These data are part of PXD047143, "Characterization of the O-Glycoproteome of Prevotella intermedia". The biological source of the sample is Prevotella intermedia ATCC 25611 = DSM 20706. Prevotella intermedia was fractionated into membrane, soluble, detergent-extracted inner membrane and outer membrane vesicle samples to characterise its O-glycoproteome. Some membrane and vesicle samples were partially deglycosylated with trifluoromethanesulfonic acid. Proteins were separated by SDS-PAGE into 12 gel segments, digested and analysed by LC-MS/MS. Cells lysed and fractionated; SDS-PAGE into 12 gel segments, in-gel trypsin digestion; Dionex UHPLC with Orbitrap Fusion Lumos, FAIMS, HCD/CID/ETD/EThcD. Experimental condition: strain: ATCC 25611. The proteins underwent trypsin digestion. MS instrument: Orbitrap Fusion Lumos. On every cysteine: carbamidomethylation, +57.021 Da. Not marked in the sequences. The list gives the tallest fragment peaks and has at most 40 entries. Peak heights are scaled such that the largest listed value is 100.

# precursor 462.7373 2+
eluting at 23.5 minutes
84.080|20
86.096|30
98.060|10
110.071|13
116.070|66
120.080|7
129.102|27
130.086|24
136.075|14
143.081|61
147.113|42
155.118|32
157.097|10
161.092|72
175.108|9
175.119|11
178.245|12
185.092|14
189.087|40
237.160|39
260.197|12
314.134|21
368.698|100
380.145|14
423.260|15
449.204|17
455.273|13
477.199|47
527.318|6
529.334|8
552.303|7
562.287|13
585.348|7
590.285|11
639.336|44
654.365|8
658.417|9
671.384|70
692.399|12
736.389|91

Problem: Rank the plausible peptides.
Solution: STPSEYIK
Chance of being right: 99%

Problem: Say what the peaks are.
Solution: 147.11 is y(1), 260.20 is y(2), 423.26 is y(3), 552.30 is y(4), 639.34 is y(5), 736.39 is y(6), 368.70 is y(6)^2, 189.09 is b(2), 129.10 is y(1)-H2O, 130.09 is y(1)-NH3, 161.09 is a(2), 157.10 is internal-PS-CO, 185.09 is internal-PS, 314.13 is internal-PSE, 380.15 is internal-SEY, 477.20 is internal-PSEY, 590.29 is internal-PSEYI, 84.08 is imm(K-NH3), 86.10 is imm(L/I), 136.08 is imm(Y)

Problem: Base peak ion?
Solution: m/z 368.698 is y(6)^2: the last 6 residues (PSEYIK), charge 2+.